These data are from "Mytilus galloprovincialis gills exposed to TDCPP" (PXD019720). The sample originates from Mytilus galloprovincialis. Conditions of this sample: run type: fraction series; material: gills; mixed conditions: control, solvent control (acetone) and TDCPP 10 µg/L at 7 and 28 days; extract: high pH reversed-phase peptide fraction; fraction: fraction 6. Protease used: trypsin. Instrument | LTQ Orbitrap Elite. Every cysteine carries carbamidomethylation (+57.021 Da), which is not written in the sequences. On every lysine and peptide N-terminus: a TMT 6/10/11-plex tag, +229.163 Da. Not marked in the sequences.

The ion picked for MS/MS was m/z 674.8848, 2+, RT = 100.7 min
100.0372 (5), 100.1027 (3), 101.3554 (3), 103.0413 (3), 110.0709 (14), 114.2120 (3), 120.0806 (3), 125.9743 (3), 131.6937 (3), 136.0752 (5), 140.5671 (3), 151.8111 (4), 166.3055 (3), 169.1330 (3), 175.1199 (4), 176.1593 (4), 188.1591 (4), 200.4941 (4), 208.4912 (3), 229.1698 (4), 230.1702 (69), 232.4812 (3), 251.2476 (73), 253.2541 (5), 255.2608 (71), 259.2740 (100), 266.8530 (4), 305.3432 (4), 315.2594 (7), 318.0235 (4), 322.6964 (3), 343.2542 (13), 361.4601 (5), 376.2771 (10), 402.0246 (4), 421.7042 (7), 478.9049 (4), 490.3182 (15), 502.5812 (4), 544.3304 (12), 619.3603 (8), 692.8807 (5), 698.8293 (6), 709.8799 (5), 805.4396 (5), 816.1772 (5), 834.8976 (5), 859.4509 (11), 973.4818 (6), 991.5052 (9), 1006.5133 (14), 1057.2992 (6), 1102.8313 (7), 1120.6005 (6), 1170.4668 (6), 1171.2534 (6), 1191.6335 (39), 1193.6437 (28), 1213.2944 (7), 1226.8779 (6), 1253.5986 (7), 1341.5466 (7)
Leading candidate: ISNWENK, fairly confident
PTMs: only the fixed ones
Formula: C55[13C]8H99N13[15N]2O17
Calculated mass: 1347.7552 Da
Error: -0.1 ppm
Matched intensity: 23%
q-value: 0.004
Precursor neutral mass: 1347.755 Da
Peak assignments: 230.17: intact tag | 315.26: a1 | 343.25: b1 | 376.28: y1 | 490.32: y2 | 544.33: b3 | 619.36: y3 | 805.44: y4 | 859.45: b5 | 1006.51: y6